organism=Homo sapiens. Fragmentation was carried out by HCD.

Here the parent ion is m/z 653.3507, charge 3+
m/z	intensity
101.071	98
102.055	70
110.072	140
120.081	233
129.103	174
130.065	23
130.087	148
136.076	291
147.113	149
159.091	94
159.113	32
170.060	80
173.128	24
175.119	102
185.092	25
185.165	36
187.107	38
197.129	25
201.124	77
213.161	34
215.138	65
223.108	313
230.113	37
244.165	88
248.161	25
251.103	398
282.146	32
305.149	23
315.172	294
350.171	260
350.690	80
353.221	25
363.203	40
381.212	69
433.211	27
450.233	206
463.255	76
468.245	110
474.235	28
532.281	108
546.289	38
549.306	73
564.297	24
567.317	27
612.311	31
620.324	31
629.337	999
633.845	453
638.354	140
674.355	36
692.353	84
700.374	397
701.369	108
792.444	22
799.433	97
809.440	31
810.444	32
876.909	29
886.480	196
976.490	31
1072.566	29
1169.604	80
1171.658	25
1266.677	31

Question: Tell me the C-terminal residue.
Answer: R = arginine.

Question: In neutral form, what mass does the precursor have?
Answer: 1957.030 Da = 3 × (m/z − 1.00728).

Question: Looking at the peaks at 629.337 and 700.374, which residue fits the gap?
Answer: Delta = 71.037; match: alanine (A) (residue mass 71.037).

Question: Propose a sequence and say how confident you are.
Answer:
#1 SYVLTQPPSVSVAPGQTAR [0.99]

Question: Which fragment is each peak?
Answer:
101.071	imm. Q
136.076	imm. Y
159.113	internal SV-28
175.119	y1
185.092	internal PS
185.165	internal VL-28
187.107	internal SV
197.129	internal LT-18
213.161	internal VL
215.138	internal LT
223.108	a2
230.113	internal TQ
251.103	b2
282.146	internal PPS
315.172	y6^2
350.171	b3
350.690	y7^2
381.212	internal PPSV
463.255	b4
468.245	internal PPSVS
532.281	y5
546.289	b5-18
564.297	b5
567.317	internal PPSVSV
612.311	y6-17
629.337	y6
633.845	y13^2
674.355	b6-18
692.353	b6
700.374	y7
799.433	y8
1072.566	b10
1266.677	y13

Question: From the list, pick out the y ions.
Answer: y1, y5, y6, y7, y8 and y13.

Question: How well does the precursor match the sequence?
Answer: Against the calculated m/z of 653.3496, the error is +1.7 ppm.

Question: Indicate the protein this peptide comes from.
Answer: Immunoglobulin lambda variable 3-21 (IGLV3-21, P80748), residues 20 to 38.